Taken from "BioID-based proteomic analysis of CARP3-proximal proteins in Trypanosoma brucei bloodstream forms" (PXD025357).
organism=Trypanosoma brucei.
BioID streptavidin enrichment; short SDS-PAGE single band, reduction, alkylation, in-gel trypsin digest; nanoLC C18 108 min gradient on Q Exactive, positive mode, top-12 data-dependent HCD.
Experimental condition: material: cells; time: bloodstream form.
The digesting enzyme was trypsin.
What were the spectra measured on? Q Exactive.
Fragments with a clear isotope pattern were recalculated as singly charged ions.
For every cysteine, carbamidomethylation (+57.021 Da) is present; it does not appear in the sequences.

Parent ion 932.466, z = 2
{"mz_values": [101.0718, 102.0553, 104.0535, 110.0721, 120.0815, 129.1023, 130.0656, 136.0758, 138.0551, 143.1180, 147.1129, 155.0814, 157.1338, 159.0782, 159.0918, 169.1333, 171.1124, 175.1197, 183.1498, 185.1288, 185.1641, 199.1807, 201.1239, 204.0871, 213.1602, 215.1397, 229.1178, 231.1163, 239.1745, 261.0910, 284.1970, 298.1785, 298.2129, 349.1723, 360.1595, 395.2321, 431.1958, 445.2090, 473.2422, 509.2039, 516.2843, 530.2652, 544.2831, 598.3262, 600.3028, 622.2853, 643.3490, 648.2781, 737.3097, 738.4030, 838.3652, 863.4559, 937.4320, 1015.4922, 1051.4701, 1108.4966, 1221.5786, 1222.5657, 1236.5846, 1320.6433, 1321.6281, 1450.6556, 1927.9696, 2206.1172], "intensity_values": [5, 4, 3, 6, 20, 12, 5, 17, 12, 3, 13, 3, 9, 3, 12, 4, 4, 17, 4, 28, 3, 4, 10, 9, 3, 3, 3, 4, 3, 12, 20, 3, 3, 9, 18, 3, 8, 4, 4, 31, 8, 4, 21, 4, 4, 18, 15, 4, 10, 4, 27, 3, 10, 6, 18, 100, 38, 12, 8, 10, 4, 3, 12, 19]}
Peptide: LAVMEVLGNVTDICSDK
Chance of being right: 99%
Close rivals: none found
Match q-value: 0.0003
From protein: Calcium motive p-type ATPase, putative (Tb09.244.2570, Q38CW7)
Protein's organism: Trypanosoma brucei
Precursor neutral mass: 1862.917 Da
Residues whose order the peaks leave open: L1-A2, M4-E5, S15-D16
Explained peaks:
102.0553 immonium E
104.0535 immonium M
129.1023 y1-H2O
143.1180 int AV-CO
147.1129 y1
157.1338 a2
171.1124 int AV
185.1288 b2
185.1641 int VL-CO
201.1239 int VT
213.1602 int VL
229.1178 int EV
231.1163 int VM
261.0910 int ME
284.1970 b3
349.1723 y3
360.1595 int VME
431.1958 int AVME
473.2422 int MEVL
509.2039 y4
516.2843 a5
544.2831 b5
622.2853 y5
643.3490 b6
737.3097 y6
838.3652 y7
937.4320 y8
1051.4701 y9
1108.4966 y10
1221.5786 y11
1320.6433 y12